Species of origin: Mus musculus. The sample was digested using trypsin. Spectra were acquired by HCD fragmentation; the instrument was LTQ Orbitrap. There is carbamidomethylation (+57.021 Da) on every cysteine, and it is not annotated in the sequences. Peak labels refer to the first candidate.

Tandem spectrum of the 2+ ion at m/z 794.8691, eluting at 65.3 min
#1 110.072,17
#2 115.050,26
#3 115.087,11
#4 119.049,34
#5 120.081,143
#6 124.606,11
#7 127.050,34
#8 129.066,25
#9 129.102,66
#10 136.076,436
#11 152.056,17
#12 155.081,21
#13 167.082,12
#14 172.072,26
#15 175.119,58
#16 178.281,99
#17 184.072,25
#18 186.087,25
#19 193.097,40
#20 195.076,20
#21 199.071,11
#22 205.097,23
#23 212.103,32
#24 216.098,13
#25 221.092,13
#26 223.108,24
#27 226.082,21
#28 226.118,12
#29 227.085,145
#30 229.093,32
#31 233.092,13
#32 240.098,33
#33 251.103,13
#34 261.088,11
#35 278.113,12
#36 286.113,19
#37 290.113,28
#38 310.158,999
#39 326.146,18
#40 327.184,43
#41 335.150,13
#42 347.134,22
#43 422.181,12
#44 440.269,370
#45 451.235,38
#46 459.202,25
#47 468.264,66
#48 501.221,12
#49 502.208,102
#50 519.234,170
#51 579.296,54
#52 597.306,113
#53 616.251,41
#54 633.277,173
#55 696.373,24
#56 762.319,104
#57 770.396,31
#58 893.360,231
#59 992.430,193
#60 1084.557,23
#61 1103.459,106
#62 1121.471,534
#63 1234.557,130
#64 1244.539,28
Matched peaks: y(1) (175.12); y(2) (335.15); y(3) (422.18); y(4) (519.23); y(5) (633.28); y(6) (762.32); y(7) (893.36); y(8) (992.43); y(9) (1121.47); y(10) (1234.56); b(2) (468.26); b(3) (597.31); b(4) (696.37); y(4)-H2O (501.22); y(4)-NH3 (502.21); y(5)-NH3 (616.25); y(9)-H2O (1103.46); b(2)-NH3 (451.24); b(3)-H2O (579.30); a(1) (327.18); a(2) (440.27); int NP (212.10); int ME (261.09)
Candidates, best first:
1. K[Biotin]IEVMENPSCR | good, 90%
Mods: biotinylation on K1
Mass error: +1.8 ppm
Share of listed intensity explained: 50%
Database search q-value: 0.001
From protein: AT-rich interactive domain-containing protein 2 (Arid2, E9Q7E2)
Residues: 1256-1266
Precursor neutral mass: 1587.724 Da